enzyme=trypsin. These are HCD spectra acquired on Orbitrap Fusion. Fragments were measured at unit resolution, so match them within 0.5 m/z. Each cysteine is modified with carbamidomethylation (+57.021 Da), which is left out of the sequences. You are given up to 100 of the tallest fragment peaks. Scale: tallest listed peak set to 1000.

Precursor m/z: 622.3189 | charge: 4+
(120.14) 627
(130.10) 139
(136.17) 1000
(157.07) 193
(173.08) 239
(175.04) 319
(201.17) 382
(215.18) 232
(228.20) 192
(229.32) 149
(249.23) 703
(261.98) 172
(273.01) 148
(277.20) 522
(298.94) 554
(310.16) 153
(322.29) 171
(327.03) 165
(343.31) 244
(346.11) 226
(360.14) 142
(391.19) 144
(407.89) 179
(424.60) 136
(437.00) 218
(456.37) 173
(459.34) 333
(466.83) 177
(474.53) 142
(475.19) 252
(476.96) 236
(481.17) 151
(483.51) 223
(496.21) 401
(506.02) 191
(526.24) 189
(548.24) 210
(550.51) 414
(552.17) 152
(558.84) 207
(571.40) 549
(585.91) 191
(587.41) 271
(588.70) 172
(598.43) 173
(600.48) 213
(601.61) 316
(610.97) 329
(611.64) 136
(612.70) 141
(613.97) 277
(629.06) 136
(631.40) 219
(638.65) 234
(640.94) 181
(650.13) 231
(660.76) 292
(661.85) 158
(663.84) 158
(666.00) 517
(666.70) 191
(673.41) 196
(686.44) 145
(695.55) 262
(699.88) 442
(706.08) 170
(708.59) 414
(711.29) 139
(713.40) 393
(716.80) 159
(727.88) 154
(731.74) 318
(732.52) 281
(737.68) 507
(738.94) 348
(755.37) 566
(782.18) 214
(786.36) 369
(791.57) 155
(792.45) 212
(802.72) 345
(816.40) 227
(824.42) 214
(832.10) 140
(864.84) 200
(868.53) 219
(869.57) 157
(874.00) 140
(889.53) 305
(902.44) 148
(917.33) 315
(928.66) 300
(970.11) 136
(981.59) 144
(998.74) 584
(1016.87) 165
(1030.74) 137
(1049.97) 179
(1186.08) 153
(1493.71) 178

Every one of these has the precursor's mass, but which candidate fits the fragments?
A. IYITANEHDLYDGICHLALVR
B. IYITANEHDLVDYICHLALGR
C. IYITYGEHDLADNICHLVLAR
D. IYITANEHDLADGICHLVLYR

Which one? C, IYITYGEHDLADNICHLVLAR.

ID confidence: very high, 99%
Peak annotations:
136.17 immonium Y
157.07 y_1-H2O
175.04 y_1
228.20 y_2-H2O
249.23 a_2
277.20 b_2
571.40 y_5
666.00 y_17+++
699.88 y_18+++
708.59 y_6
711.29 b_6
737.68 y_19+++
755.37 y_13++
824.42 y_14++
868.53 y_7
869.57 y_7 13C
917.33 y_16++
981.59 y_8
998.74 y_17++